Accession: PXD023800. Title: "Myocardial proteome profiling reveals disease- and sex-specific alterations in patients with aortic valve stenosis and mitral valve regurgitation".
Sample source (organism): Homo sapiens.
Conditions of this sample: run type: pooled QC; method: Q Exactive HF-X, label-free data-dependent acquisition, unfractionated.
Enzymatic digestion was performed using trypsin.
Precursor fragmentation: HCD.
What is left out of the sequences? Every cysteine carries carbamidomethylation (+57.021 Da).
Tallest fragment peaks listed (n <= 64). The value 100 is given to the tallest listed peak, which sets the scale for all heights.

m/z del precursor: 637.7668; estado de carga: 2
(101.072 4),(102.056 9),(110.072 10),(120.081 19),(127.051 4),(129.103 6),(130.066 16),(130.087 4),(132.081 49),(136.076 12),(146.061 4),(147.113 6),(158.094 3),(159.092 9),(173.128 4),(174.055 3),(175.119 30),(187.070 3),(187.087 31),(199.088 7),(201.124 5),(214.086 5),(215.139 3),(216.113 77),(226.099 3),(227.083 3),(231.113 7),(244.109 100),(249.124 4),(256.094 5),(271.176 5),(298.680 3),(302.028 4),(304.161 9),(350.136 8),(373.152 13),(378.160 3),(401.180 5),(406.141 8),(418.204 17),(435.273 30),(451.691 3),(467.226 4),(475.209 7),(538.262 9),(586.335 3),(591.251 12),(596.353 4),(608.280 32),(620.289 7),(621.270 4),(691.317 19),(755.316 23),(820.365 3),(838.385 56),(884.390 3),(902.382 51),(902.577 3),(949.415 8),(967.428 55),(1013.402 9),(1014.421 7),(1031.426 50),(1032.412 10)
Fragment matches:
175.119 → y1 +R
304.161 → y2 +E
418.204 → y3 +N
608.280 → y4 +W[Trp->Kynurenin]
755.316 → y5 +M[Oxidation]
378.160 → y5²⁺
902.382 → y6 +F
451.691 → y6²⁺
1031.426 → y7 +E
244.109 → b2 +GW
373.152 → b3 +E
158.094 → y1-NH3
401.180 → y3-NH3
591.251 → y4-NH3
691.317 → y5-CH4SO
838.385 → y6-CH4SO
967.428 → y7-CH4SO
226.099 → b2-H2O
216.113 → a2
102.056 → immonium E
120.081 → immonium F
159.092 → immonium W
ID: GWEFM[Oxidation]W[Trp->Kynurenin]NER - probable, 90%
Mods: oxidation on M5 and oxidation to kynurenine on W6
Formula: C57H75N15O17S
Theoretical neutral mass: 1273.5186 Da
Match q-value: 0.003
Measured neutral mass: 1273.519 Da